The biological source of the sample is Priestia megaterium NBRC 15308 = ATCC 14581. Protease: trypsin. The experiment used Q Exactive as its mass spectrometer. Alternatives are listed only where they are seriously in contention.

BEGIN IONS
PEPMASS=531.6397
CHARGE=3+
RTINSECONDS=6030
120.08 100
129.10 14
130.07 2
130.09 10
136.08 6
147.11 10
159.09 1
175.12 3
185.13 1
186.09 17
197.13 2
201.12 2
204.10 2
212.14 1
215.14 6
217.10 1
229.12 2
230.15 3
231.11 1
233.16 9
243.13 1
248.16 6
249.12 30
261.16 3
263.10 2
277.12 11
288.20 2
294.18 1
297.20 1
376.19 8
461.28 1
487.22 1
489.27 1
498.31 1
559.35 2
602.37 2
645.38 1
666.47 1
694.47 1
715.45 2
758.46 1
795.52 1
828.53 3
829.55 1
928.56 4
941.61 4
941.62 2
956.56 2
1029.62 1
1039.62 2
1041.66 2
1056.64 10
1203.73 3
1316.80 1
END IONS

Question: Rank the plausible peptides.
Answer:
#1 FELFDLLRPTITK (0.99)

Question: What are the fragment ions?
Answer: {"y1": 147.11, "y2": 248.16, "y5": 559.35, "y6": 715.45, "y7": 828.53, "y8": 941.61, "y9": 1056.64, "y10": 1203.73, "y10²⁺": 602.37, "y11": 1316.80, "b2": 277.12, "y1-H2O": 129.10, "y1-NH3": 130.09, "y2-H2O": 230.15, "y9-NH3": 1039.62, "a2": 249.12, "int. TI-H2O": 197.13, "int. DL-CO": 201.12, "int. TI": 215.14, "int. DL": 229.12, "int. LF-CO": 233.16, "int. EL": 243.13, "int. LF": 261.16, "int. FD": 263.10, "int. LFD": 376.19, "int. LFDL": 489.27, "int. DLLR": 498.31, "immonium F": 120.08}

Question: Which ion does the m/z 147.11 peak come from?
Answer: For m/z 147.11, the assignment is y1: the last residue (K), charge 1+.

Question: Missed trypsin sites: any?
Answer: Zero.